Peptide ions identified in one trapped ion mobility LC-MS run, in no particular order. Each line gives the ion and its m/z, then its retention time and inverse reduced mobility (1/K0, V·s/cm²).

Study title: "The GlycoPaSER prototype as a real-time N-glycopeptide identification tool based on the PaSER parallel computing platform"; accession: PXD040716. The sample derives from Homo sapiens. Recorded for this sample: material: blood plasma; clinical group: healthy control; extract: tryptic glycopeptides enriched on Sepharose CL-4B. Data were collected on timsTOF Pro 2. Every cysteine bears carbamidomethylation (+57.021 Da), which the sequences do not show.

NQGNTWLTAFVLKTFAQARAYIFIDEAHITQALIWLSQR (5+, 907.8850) RT 28.1 min; 1/K0 = 1.097